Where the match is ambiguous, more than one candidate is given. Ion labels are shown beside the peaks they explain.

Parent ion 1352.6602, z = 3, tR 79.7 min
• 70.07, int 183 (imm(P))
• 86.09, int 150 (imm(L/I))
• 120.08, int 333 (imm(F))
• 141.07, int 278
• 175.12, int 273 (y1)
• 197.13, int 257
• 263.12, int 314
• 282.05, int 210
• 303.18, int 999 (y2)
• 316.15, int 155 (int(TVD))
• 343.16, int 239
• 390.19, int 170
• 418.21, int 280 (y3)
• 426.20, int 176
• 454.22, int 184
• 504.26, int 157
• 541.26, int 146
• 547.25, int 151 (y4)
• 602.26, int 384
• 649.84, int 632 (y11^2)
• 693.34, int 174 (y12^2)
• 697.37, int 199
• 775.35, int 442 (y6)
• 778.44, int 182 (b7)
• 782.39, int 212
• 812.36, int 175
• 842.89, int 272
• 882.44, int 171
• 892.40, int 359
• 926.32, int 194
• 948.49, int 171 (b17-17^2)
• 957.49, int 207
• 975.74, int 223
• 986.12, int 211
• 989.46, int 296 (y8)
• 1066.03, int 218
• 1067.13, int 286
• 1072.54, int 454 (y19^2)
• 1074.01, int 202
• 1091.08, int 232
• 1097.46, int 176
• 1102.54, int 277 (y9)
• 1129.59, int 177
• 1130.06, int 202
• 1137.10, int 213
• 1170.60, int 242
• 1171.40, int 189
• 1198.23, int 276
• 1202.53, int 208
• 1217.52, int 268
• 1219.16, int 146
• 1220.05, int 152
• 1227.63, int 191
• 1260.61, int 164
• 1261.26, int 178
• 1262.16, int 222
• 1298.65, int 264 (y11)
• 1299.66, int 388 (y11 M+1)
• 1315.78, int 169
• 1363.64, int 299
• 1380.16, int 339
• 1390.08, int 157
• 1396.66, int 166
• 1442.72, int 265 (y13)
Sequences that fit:
1. VLTVDLHADQIQGFFDIPVDNIYGSPVLVDDIEDQR - 90%
Modifications: none; Formula: C182H279N45O60; Calculated monoisotopic mass: 4055.0164 Da; Error: -14.2 ppm; Explained intensity: 38%; Bond coverage: 12 of 35; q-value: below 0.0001; Protein: Ribose-phosphate pyrophosphokinase (prs, Q88PX6); Observed mass: 4054.959 Da; Stretches of unproven order: V1-H7, A8-I17, P18-Y23, P26-V27, V29-D30, D31-I32

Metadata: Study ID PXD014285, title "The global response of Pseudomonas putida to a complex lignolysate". Sample from Pseudomonas putida KT2440. Sample details: strain: KT2440; material: cell pellet; time: 10 hours. Enzymatic digestion was performed using trypsin. The data come from 6550 iFunnel Q-TOF LC/MS.